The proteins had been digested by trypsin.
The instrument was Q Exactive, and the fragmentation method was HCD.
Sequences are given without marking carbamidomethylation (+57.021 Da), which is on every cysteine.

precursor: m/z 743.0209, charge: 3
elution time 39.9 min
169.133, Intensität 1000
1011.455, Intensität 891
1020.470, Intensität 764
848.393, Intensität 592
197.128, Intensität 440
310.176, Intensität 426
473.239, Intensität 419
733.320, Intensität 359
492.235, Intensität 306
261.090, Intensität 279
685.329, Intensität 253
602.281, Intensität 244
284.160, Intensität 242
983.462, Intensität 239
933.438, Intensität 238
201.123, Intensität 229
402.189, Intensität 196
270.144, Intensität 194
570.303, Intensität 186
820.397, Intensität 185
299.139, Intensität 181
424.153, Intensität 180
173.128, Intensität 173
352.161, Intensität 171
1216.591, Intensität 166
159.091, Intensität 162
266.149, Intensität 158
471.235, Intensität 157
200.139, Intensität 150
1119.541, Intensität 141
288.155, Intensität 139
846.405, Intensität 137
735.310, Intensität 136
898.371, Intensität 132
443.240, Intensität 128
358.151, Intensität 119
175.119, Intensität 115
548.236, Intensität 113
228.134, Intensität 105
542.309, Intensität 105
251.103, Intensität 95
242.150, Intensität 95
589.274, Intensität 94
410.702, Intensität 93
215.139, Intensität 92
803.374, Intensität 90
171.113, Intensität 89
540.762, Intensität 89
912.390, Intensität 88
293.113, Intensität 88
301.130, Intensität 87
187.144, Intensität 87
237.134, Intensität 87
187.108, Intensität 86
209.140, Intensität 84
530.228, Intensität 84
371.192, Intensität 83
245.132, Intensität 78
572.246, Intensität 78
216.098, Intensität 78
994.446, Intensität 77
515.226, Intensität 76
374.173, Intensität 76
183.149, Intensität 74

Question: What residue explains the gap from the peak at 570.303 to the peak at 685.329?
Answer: The gap comes to 115.026. The residue that fits is aspartate (D), residue mass 115.027.

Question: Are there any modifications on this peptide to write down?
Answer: No modifications to list.

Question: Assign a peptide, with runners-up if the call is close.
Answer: LGYHVDYYPVSSLMEYYK, confident, 99%

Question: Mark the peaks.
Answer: y2 +YK at 310.176, y3 +Y at 473.239, y4 +E at 602.281, y5 +M at 733.320, y6 +L at 846.405, y7 +S at 933.438, y8 +S at 1020.470, y9 +V at 1119.541, y10 +P at 1216.591, b2 +LG at 171.113, b4 +YH at 471.235, b5 +V at 570.303, b6 +D at 685.329, b7 +Y at 848.393, b8 +Y at 1011.455, a4 at 443.240, a5 at 542.309, a7 at 820.397, a8 at 983.462, int(PV-CO) at 169.133, int(SL-CO) at 173.128, int(VS) at 187.108, int(PV) at 197.128, int(SL) at 201.123, int(HV-CO) at 209.140, int(HV) at 237.134, int(LM) at 245.132, int(ME) at 261.090, int(PVS-H2O) at 266.149, int(SSL-H2O) at 270.144, int(PVS) at 284.160, int(SSL) at 288.155, int(EY) at 293.113, int(YH) at 301.130, int(HVD) at 352.161, int(GYH) at 358.151, int(PVSS) at 371.192, int(LME) at 374.173, int(MEY) at 424.153, int(YHVD) at 515.226

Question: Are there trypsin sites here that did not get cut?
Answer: There are none.